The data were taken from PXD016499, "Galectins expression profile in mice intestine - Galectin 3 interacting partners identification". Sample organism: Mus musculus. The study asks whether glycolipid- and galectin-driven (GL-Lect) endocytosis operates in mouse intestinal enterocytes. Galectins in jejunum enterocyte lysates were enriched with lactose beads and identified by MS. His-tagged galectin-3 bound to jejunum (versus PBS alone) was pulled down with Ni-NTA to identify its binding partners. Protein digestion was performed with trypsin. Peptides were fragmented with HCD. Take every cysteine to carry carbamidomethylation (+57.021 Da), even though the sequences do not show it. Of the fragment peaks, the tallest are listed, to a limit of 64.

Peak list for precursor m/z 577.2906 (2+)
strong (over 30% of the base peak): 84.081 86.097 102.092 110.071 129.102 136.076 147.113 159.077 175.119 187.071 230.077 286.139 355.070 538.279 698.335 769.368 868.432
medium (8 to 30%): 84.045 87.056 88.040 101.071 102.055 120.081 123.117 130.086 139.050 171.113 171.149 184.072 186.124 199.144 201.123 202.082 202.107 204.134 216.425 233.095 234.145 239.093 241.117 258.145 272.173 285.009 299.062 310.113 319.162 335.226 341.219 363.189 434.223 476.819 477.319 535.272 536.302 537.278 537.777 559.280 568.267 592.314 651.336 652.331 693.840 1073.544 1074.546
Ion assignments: [(84.045, "immonium E-H2O"), (84.081, "immonium K-NH3"), (88.040, "a1"), (102.055, "immonium E"), (129.102, "y1-H2O"), (130.086, "y1-NH3"), (136.076, "immonium Y"), (147.113, "y1"), (159.077, "a2"), (187.071, "b2"), (234.145, "y2"), (258.145, "a3"), (286.139, "b3"), (341.219, "int AVVA"), (363.189, "y3"), (434.223, "y4"), (535.272, "y5"), (698.335, "y6"), (769.368, "y7")]
Likeliest peptide: DAVVAYTAESK
Match confidence: very high
Modifications: none; Error: +0.3 ppm; Matched intensity: 40%; Protein match: Solute carrier family 12 member 2 (Slc12a2, P55012); Species: Mus musculus; Precursor neutral mass: 1152.567 Da; Residues whose order the peaks leave open: D1-A2